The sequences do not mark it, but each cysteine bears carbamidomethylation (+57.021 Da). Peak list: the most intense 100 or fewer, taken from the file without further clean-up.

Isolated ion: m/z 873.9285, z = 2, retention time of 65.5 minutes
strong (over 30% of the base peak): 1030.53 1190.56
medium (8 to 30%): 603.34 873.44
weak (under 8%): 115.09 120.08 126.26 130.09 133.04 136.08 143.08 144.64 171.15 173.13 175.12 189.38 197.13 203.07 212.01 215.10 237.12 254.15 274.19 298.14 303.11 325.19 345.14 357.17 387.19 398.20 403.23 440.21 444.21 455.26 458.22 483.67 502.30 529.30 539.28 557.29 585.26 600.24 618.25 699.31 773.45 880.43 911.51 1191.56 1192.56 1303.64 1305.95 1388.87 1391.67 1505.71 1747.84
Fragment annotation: 175.12 -> y1 +R | 274.19 -> y2 +V | 403.23 -> y3 +E | 502.30 -> y4 +V | 603.34 -> y5 +T | 773.45 -> y7 +GI | 1030.53 -> y9 +PC | 1190.56 -> y10 +C | 1303.64 -> y11 +L | 1505.71 -> y13 +DS | 143.08 -> b2 +AA | 357.17 -> b4 +VD | 444.21 -> b5 +S | 557.29 -> b6 +L | 539.28 -> b6-H2O | 699.31 -> b7-H2O | 115.09 -> a2 | 529.30 -> a6 | 203.07 -> internal-DS | 133.04 -> imm C(cam) | 1191.56 -> y10 M+1 | 1192.56 -> y10 M+2
Peptide candidates:
1. AAVDSLCPCGITVEVR (99%)
Formula: C72H123N21O25S2
Precursor error: -0.9 ppm
Matched intensity: 76%
Bonds covered: 12 of 15
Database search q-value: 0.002

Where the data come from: The origin of the sample is Drosophila melanogaster. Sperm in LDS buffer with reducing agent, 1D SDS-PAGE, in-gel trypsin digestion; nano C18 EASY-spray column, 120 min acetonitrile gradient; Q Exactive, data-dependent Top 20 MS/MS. Conditions of this sample: strain: w1118; material: sperm from seminal vesicles; time: 7 days old; medium: cornmeal medium. Proteolysis: trypsin. Run on Q Exactive.